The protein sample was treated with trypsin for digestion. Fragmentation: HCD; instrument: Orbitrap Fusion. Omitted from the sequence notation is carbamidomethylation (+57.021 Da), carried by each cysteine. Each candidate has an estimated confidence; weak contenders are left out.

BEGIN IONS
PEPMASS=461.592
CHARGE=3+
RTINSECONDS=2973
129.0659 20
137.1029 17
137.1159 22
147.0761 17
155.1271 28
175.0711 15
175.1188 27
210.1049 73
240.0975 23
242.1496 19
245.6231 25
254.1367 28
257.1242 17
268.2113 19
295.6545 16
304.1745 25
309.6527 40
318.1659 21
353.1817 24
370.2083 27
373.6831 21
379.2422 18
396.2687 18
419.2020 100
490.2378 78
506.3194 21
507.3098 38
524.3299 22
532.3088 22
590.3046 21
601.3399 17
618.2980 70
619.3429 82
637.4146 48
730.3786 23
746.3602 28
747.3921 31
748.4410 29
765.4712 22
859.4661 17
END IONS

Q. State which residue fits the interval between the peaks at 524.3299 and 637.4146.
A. The distance between the peaks is 113.0847, which fits the residue mass of leucine or isoleucine (L/I), 113.0841.

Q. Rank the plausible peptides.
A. R[Label:13C(6)15N(4)]HDAQQLQQLK[Label:13C(6)15N(2)]
Estimated confidence: 99%
Other possibilities: none close

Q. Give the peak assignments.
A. 155.1271 [y1]; 268.2113 [y2]; 396.2687 [y3]; 524.3299 [y4]; 637.4146 [y5]; 765.4712 [y6]; 304.1745 [b2]; 419.2020 [b3]; 210.1049 [b3 2+]; 490.2378 [b4]; 245.6231 [b4 2+]; 618.2980 [b5]; 309.6527 [b5 2+]; 746.3602 [b6]; 373.6831 [b6 2+]; 137.1159 [y1-H2O]; 379.2422 [y3-NH3]; 506.3194 [y4-H2O]; 748.4410 [y6-NH3]; 590.3046 [a5]; 242.1496 [int. QL]; 257.1242 [int. QQ]; 370.2083 [int. QQL]

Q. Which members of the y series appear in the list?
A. y1, y2, y3, y4, y5 and y6.

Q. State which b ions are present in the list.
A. b2, b3, b4, b5 and b6.